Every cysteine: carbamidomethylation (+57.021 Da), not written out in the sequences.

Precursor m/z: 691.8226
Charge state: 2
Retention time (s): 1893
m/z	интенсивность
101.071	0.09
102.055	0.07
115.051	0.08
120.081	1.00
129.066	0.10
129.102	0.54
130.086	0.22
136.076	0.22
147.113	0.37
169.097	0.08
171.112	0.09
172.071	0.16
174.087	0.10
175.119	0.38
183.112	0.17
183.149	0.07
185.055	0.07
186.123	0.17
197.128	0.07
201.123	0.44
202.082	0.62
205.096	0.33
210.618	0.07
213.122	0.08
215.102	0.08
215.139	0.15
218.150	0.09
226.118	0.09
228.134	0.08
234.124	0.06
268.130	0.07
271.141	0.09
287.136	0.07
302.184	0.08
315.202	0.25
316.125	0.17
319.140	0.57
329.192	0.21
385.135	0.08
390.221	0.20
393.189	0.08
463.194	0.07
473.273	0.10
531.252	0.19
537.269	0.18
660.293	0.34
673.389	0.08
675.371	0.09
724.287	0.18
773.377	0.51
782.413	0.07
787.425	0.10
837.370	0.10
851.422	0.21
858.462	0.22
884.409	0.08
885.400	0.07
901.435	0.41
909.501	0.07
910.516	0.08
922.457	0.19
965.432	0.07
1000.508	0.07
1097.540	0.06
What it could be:
* FGNVQLESDAM[Oxidation]R, probability 0.99
Calculated monoisotopic mass: 1381.6296 Da | Mass error: +0.7 ppm | Matched intensity: 41% | Bonds covered: 7 of 11 | Protein: eIF3a PCI domain-containing protein (PTTT1_LOCUS14259, A0A8J9S3E1) | Taxon: Phaeodactylum tricornutum
Explained peaks: 120.081 (immonium F), 319.140 (b_3), 773.377 (y_7-CH4SO), 901.435 (y_8-CH4SO), 175.119 (y_1), 660.293 (y_6-CH4SO), 205.096 (b_2), 329.192 (y_3-CH4SO), 531.252 (y_5-CH4SO), 724.287 (y_6), 837.370 (y_7), 101.071 (immonium Q), 271.141 (internal-GNV), 393.189 (y_3), 965.432 (y_8), 1000.508 (y_9-CH4SO), 102.055 (immonium E)

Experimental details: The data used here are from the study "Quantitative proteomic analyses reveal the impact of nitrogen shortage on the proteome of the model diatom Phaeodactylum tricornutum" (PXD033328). Species: Phaeodactylum tricornutum. Recorded for this sample: strain: Pt1 CCMP2561; material: cells; time: 7 days. Proteins were cut into peptides with trypsin. Setup: Q Exactive HF, HCD.